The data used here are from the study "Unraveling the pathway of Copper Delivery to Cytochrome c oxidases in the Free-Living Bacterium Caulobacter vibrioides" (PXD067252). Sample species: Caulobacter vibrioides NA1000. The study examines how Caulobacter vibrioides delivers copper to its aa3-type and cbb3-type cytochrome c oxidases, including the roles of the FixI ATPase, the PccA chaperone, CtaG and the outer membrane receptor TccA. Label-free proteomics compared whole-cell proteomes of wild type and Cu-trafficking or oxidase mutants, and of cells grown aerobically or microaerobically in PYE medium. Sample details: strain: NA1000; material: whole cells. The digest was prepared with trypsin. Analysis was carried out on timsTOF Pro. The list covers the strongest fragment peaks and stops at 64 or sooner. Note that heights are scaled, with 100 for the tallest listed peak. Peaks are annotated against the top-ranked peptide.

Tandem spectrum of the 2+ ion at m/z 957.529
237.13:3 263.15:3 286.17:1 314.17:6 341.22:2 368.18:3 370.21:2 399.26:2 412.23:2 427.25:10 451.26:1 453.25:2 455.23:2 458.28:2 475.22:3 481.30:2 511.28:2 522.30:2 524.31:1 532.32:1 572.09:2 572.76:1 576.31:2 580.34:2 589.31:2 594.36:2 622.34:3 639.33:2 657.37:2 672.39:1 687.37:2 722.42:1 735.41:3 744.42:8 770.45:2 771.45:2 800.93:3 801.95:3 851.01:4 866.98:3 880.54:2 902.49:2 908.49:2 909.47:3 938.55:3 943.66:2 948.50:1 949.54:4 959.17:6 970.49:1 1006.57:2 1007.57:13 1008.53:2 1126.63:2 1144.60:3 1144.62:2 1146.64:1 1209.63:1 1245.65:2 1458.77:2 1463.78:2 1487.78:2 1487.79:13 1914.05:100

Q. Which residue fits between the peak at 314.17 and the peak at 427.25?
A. gap=113.08; residue=leucine or isoleucine (L/I); residue mass=113.08

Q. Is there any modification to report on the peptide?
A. No.

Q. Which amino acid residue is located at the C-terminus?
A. Arginine (R).

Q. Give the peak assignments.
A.
451.26  y3
522.30  y4
722.42  y6
908.49  y8
1144.62  y10
622.34  y11^2
1487.79  y13
744.42  y13^2
800.93  y14^2
314.17  b3
427.25  b4
524.31  b5
770.45  b7
1006.57  b9
1463.78  b14
687.37  y12-NH3^2
735.41  y13-H2O^2
286.17  a3
399.26  a4
1914.05  p

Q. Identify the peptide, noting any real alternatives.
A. IAELPFVHVGESLAYLR
Match confidence: 99%

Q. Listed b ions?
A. b3, b4, b5, b7, b9 and b14.

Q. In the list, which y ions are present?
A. y3, y4, y6, y8, y10, y11, y13 and y14.

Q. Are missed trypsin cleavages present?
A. Count: 0.

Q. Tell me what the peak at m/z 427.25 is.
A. Ion b4 is the peak at m/z 427.25: the first 4 residues (IAEL), charge 1+.